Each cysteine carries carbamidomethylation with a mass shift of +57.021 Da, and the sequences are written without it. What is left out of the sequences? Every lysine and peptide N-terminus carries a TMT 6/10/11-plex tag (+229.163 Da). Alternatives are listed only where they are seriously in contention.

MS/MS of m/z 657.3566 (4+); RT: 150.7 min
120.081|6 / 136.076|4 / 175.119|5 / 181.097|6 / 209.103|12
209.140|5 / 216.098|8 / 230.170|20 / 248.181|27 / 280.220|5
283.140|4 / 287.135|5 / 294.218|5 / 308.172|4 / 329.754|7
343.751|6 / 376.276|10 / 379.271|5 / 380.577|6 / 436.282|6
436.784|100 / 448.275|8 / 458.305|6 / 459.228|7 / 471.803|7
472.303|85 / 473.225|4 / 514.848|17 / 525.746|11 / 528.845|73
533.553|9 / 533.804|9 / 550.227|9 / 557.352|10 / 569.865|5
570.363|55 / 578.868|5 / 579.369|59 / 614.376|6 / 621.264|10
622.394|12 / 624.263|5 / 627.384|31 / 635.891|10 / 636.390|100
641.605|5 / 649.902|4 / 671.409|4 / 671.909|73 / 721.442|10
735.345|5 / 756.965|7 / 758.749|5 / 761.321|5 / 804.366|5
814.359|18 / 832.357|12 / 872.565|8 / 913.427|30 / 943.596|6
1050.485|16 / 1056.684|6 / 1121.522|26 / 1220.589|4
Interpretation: KVADALTNAVAHVDDM[+15.9949]PNALS, 0.80; else KVADALTNAVAHVDDMP[+15.9949]NALS, 0.05
The fragments leave the site open.
Measured neutral mass: 2625.397 Da
Fragment ions, taking the likeliest candidate: internal AH at 209.103 | internal TN at 216.098 | tag ion at 230.170 | internal PNA at 283.140 | internal TNA at 287.135 | b1^2 at 294.218 | internal VAH at 308.172 | b2^2 at 343.751 | b3^2 at 379.271 | b4^2 at 436.784 | b5^2 at 472.303 | b6^2 at 528.845 | b7-H2O^2 at 570.363 | b7^2 at 579.369 | b8-H2O^2 at 627.384 | b8^2 at 636.390 | b9^2 at 671.909 | b10^2 at 721.442 | y14^2 at 735.345 | b11^2 at 756.965 | y8-CH4SO at 814.359 | b4 at 872.565 | y9-CH4SO at 913.427 | b5 at 943.596 | y10-CH4SO at 1050.485 | b6 at 1056.684 | y11-CH4SO at 1121.522 | y12-CH4SO at 1220.589

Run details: The sample was prepared from Homo sapiens. Sample conditions: material: lung tissue; clinical group: never-smoker lung adenocarcinoma without EGFR or ALK alteration; extract: tryptic peptides, high-pH reversed-phase fraction, global proteome; fraction: 11. The proteins were cleaved with trypsin. The spectra come from Q Exactive, and fragmentation was by HCD.